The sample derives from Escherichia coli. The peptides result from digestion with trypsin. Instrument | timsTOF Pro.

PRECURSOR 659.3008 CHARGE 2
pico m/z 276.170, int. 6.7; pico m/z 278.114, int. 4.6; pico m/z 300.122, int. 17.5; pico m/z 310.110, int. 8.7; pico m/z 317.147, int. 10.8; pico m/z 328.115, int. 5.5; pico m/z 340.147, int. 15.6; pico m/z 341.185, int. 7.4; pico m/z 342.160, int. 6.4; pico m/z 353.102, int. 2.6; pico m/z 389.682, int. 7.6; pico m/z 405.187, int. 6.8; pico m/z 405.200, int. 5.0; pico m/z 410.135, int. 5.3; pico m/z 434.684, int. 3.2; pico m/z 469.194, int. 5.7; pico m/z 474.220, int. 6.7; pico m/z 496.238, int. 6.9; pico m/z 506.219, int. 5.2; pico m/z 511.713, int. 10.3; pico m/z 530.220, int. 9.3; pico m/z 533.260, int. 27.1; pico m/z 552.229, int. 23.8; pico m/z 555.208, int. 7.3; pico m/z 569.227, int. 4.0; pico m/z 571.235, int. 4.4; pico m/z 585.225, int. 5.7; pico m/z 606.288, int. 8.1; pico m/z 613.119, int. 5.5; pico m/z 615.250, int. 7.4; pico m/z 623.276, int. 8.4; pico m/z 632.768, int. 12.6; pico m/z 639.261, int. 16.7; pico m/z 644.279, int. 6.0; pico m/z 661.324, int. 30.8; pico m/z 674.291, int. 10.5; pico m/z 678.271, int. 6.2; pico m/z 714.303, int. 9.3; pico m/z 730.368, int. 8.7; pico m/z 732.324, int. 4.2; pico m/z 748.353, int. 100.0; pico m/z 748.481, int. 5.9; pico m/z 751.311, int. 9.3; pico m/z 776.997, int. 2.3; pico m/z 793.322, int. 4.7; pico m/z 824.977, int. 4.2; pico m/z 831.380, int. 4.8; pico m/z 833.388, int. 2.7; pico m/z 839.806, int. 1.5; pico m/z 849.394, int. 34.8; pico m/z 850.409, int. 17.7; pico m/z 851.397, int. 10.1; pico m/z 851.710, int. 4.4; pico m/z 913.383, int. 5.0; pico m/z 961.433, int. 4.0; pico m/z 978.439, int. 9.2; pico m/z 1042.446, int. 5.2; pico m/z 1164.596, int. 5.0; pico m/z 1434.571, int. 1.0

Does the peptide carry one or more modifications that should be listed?
Yes, the peptide carries cyclisation to pyroglutamate on the N-terminus.

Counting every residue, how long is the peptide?
Its length is 11 residues.

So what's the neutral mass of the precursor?
With 1.00728 as the proton mass, (m/z − 1.00728) × 2 = 1316.587 Da.

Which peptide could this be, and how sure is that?
[Gln->pyro-Glu]-QLDETSQQETR (secure)

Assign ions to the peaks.
y2 276.17; b3 340.15; y3 405.20; b4 469.19; y4 533.26; b5-H2O 552.23; b6-H2O 639.26; y5 661.32; y6 748.35; y7-H2O 831.38; y7 849.39; b8 913.38; y8-NH3 961.43; y8 978.44; b9 1042.45

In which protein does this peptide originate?
Alpha-ketoglutarate permease (kgtP, P0AEX3), residues 217 to 227.

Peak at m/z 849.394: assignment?
Peak m/z 849.394 -> y7: the last 7 residues (TSQQETR), charge 1+.

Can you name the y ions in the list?
y2, y3, y4, y5, y6, y7 and y8.